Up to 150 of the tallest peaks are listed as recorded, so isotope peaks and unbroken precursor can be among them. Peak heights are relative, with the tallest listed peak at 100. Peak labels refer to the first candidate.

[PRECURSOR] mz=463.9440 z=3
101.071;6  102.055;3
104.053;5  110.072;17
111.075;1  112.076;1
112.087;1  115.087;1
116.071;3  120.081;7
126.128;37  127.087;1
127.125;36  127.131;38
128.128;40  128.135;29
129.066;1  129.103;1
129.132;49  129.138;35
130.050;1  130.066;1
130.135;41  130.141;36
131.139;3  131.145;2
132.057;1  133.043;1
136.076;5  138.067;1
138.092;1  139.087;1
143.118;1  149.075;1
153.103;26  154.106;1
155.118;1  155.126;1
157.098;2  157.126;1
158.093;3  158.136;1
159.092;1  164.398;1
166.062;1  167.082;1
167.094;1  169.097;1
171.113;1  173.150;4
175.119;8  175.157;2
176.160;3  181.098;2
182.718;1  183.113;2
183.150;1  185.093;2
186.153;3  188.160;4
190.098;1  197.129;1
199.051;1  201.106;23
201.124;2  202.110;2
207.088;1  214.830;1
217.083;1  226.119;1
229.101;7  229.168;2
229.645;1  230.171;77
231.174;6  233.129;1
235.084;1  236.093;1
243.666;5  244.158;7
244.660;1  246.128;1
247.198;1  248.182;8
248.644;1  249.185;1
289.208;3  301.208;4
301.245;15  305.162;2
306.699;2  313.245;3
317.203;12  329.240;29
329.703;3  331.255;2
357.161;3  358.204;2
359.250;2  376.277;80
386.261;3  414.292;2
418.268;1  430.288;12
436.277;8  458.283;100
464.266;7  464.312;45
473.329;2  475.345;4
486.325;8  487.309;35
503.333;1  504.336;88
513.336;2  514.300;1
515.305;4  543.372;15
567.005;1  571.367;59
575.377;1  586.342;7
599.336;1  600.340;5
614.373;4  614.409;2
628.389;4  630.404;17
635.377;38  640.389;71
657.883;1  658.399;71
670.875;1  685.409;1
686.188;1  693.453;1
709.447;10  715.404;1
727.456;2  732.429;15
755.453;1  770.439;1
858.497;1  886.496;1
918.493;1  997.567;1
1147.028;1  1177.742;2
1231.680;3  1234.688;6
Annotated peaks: 101.071 Q immonium; 102.055 E immonium; 104.053 M immonium; 126.128 tag reporter; 127.125 tag reporter; 127.131 tag reporter; 128.128 tag reporter; 128.135 tag reporter; 129.132 tag reporter; 129.138 tag reporter; 130.135 tag reporter; 130.141 tag reporter; 131.139 tag reporter; 131.145 tag reporter; 157.098 internal SP-CO; 167.082 internal SP-H2O; 183.113 internal LS-H2O; 185.093 internal SP; 201.106 internal PM-CO; 201.124 internal LS; 202.110 internal PM-CO isotope; 229.101 internal PM; 230.171 cleaved tag; 231.174 cleaved tag isotope; 244.158 y2-NH3(2+); 244.660 y2-NH3(2+) isotope; 301.245 a1; 329.240 b1; 357.161 internal PMQ; 358.204 y4-NH3(2+); 359.250 y1-NH3; 376.277 y1; 430.288 a2; 458.283 b2; 486.325 y2-H2O; 487.309 y2-NH3; 504.336 y2; 543.372 a3; 571.367 b3; 630.404 a4; 635.377 y3; 640.389 b4-H2O; 658.399 b4; 715.404 y4-NH3; 727.456 a5; 732.429 y4; 755.453 b5; 858.497 a6; 886.496 b6
Match: [+229.1629]-VELSPMQK[+229.1629] (prob. 0.99)
Molecular formula: C56[13C]8H110N12[15N]2O17S; Precursor mass error: -0.1 ppm; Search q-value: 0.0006; Precursor neutral mass: 1388.810 Da; Residues the ladder does not order: none

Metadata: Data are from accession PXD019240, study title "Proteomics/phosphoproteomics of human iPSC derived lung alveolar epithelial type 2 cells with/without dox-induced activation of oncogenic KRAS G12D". Sample: Homo sapiens. Experimental condition: strain: iPSC line with NKX2-1 GFP and SFTPC tdTomato reporters; material: iPSC-derived alveolar epithelial type 2 cells; genotype: doxycycline-inducible KRAS G12D in AAVS1; extract: whole proteome; tmt mix: doxycycline vs vehicle. Protein cleavage by trypsin. Measurements were performed with Q Exactive HF-X as the instrument. Fragment peaks have been charge-reduced to 1+ wherever their charge could be determined.